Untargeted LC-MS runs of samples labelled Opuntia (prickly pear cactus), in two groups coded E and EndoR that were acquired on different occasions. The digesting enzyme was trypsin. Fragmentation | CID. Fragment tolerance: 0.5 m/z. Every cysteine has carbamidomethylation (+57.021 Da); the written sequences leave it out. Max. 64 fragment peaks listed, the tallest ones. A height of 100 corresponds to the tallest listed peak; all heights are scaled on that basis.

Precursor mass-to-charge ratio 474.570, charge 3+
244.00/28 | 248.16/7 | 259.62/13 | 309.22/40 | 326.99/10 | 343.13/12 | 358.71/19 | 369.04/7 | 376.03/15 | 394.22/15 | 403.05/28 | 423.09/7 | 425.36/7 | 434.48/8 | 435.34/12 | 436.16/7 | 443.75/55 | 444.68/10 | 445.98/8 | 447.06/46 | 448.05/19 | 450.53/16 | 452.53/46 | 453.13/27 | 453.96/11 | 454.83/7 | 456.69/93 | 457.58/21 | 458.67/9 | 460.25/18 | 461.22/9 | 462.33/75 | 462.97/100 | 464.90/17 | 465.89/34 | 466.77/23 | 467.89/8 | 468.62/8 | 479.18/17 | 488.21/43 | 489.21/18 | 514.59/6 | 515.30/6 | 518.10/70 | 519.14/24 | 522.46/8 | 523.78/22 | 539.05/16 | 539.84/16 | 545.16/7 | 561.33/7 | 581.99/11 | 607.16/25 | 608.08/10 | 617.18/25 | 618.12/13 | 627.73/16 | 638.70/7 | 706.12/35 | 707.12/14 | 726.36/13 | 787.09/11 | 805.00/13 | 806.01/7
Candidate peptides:
#1 EAGTTMDVVAAQTK | 99%
Modifications: none | Calculated monoisotopic mass: 1420.6868 Da | Cleavages seen: 5 of 13 | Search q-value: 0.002 | Order not shown by the fragments: E1-D7, Q12-K14
Identified fragments:
259.62  y(5)^2+
309.22  y(6)^2+
358.71  y(7)^2+
376.03  y(3)
403.05  b(8)^2+
443.75  b(9)-H2O^2+
447.06  y(4)
448.05  y(4) isotope
452.53  b(9)^2+
468.62  p-H2O^3+
479.18  b(10)-H2O^2+
488.21  b(10)^2+
514.59  b(11)-H2O^2+
518.10  y(5)
519.14  y(5) isotope
617.18  y(6)
618.12  y(6) isotope
706.12  b(7)
707.12  b(7) isotope